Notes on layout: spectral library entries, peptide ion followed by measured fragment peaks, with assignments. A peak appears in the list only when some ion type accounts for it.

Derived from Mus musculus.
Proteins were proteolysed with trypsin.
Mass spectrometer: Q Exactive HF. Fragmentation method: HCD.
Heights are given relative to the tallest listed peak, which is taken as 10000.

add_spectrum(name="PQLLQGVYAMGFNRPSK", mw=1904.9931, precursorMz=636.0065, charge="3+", data=[(101.072,1561,"Q immonium"),(104.053,2491,"M immonium"),(120.081,6406,"F immonium"),(129.103,6880,"y1-18"),(130.087,2869,"y1-17"),(136.076,10000,"Y immonium"),(147.113,4543,"y1"),(226.119,3771,"b2"),(339.203,1754,"b3"),(736.439,2459,"b7"),(748.409,1483,"y6"),(805.430,5649,"y7"),(936.477,3646,"y8"),(1007.511,3020,"y9"),(1170.577,2547,"y10")])
Match confidence: very high, 99%

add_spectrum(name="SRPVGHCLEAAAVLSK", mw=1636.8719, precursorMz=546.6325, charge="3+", data=[(110.072,4468,"H immonium"),(129.102,3066,"y1-18"),(130.087,1661,"y1-17"),(147.113,3169,"y1"),(201.124,282,"internal LS"),(215.139,541,"y4-17(2+)"),(216.134,1212,"y2-18"),(227.114,1159,"b2-17"),(234.145,4526,"y2"),(242.149,314,"internal AAV"),(243.134,545,"internal LE"),(244.140,822,"b2"),(313.187,318,"internal AAAV"),(317.675,8335,"b6(2+)"),(343.162,504,"internal EAAA"),(347.228,2452,"y3"),(369.179,10000,"b7(2+)"),(425.722,3193,"b8(2+)"),(440.262,539,"b4"),(446.299,688,"y4"),(490.243,5151,"b9(2+)"),(497.284,3340,"b5"),(516.757,262,"b10-18(2+)"),(517.337,828,"y5"),(525.762,5718,"b10(2+)"),(540.631,781,"precursor-18(3+)"),(561.281,8203,"b11(2+)"),(587.798,690,"b12-18(2+)"),(596.799,6953,"b12(2+)"),(634.346,1228,"b6"),(646.334,825,"b13(2+)"),(659.410,3162,"y7"),(697.881,312,"y14(2+)"),(737.354,1133,"b7"),(770.438,478,"y8-18"),(788.451,2642,"y8"),(901.535,1794,"y9"),(1004.547,1364,"y10"),(1192.587,778,"b12")])
Match confidence: very high, 99%

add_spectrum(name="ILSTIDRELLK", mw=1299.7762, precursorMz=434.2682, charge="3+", data=[(102.055,8857,"E immonium"),(129.103,5713,"y1-18"),(130.086,5723,"y1-17"),(147.113,10000,"y1"),(199.181,4641,"a2"),(227.175,829,"b2"),(260.196,4104,"y2"),(385.220,6304,"internal IDR"),(494.295,1024,"y8(2+)"),(537.812,5420,"y9(2+)"),(594.350,2037,"y10(2+)"),(773.451,1085,"y6"),(886.533,1351,"y7"),(928.509,2264,"b8"),(1041.588,953,"b9")])
Match confidence: very high, 99%

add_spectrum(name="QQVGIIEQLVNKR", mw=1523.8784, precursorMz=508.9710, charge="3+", data=[(101.071,704,"a1"),(102.055,1619,"E immonium"),(185.165,419,"internal LV-28"),(213.160,383,"internal LV"),(214.119,466,"internal VN"),(239.113,341,"b2-18"),(240.097,775,"b2-17"),(315.208,410,"y5(2+)"),(379.238,961,"y6(2+)"),(499.306,359,"y4-17"),(502.968,9600,"precursor-18(3+)"),(503.300,10000,"precursor-17(3+)"),(516.326,1837,"y4"),(626.384,546,"y11-17(2+)"),(629.410,709,"y5"),(634.894,2700,"y11(2+)"),(690.415,551,"y12-17(2+)"),(698.925,1171,"y12(2+)"),(740.438,303,"y6-17"),(751.410,1559,"b7-17"),(757.469,2078,"y6"),(879.470,1030,"b8-17"),(886.515,362,"y7")])
Match confidence: high, 90%